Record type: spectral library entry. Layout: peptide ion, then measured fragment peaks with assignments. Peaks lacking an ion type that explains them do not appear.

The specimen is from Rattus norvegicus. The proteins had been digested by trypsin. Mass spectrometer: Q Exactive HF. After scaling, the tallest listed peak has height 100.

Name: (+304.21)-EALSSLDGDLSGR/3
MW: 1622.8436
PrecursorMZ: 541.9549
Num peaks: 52
112.087 2 Imm-R-17
145.061 1 int SG
147.076 3 int SS-28
157.061 4 int SS-18
158.092 6 y1-17
173.056 2 int DG
173.128 16 int LS-28
175.071 3 int SS
175.119 9 y1
183.113 3 int LS-18
201.123 9 int LS
215.114 3 y2-17
229.118 4 int LD
232.140 5 y2
288.082 7 int DGD
302.146 7 y3-17
305.214 5 whole tag
316.150 3 int SLD
319.172 13 y3
373.171 2 int SLDG
401.166 2 int LDGD
406.262 2 a1
414.246 2 y4-18
415.230 2 y4-17
432.256 41 y4
434.256 32 b1
477.299 7 a2
487.283 2 b2-18
505.294 94 b2
530.256 1 y5-17
547.283 10 y5
586.294 2 y6-18
587.275 1 y6-17
590.383 7 a3
604.305 67 y6
618.378 43 b3
677.416 3 a4
687.399 32 b4-18
701.321 7 y7-18
702.308 3 y7-17
705.410 26 b4
719.331 100 y7
764.447 6 a5
774.431 38 b5-18
792.442 23 b5
814.403 3 y8-18
832.415 18 y8
901.436 3 y9-18
919.447 12 y9
988.468 3 y10-18
1006.479 10 y10
1192.602 1 b9
Probability: 99%